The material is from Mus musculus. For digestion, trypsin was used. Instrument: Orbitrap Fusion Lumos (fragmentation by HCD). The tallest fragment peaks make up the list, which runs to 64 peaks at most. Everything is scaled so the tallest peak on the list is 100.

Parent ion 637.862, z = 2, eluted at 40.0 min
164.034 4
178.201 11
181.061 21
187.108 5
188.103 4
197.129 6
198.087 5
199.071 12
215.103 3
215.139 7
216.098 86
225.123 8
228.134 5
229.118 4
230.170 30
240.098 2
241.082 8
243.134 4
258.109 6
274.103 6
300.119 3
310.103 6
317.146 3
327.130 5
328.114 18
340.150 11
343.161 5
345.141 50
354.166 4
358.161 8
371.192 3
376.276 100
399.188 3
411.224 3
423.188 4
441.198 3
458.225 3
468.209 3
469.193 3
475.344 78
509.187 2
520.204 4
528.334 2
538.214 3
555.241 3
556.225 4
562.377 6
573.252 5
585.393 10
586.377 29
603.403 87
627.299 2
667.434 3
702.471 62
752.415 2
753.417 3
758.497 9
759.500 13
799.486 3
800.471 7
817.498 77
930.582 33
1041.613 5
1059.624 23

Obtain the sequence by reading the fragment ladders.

The 2+ precursor at m/z 637.862 corresponds to a neutral mass of 1273.709 Da.

y ions read from the C-terminal end; the starting point is water plus a proton (19.018):
y1 376.276: +357.258 = K(+229.16)
y2 475.344: +99.068 = V
y3 603.403: +128.059 = Q
y4 702.471: +99.068 = V
y5 817.498: +115.027 = D
y6 930.582: +113.084 = L/I
y7 1059.624: +129.042 = E
MH+ - last y ion: 215.09 = a gap that could be N + T, or Q + S

b-ion ladder, read starting at the N-terminus, from a single proton (1.007):
b2 216.098: +215.091 = a gap that could be N + T, or Q + S
b3 345.141: +129.043 = E
b4 458.225: +113.084 = L/I
b5 573.252: +115.027 = D

The steps fix {215.091}ELDVQVK[TMT6plex], where a mass stands for residues that they leave open. Mass does not tell L from I, so L stands for either.

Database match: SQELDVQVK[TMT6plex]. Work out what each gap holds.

- SQ: calculated 215.091, observed 215.091
The whole peptide comes to 1273.708 Da, against 1273.709 measured.

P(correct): 0.99
Identified fragments: 187.108 [internal-DV-CO], 188.103 [a2], 198.087 [b2-H2O], 199.071 [b2-NH3], 215.103 [internal-DV], 215.139 [internal-EL-CO], 216.098 [b2], 225.123 [internal-EL-H2O], 228.134 [internal-VQ], 229.118 [internal-LD], 230.170 [cleaved tag], 240.098 [internal-QE-H2O], 243.134 [internal-EL], 258.109 [internal-QE], 317.146 [a3], 327.130 [b3-H2O], 328.114 [b3-NH3], 340.150 [internal-ELD-H2O], 343.161 [internal-DVQ], 345.141 [b3], 358.161 [internal-ELD], 371.192 [internal-QEL], 376.276 [y1], 441.198 [b4-NH3], 458.225 [b4], 475.344 [y2], 555.241 [b5-H2O], 556.225 [b5-NH3], 573.252 [b5], 585.393 [y3-H2O], 586.377 [y3-NH3], 603.403 [y3], 702.471 [y4], 799.486 [y5-H2O], 800.471 [y5-NH3], 817.498 [y5], 930.582 [y6], 1041.613 [y7-H2O], 1059.624 [y7]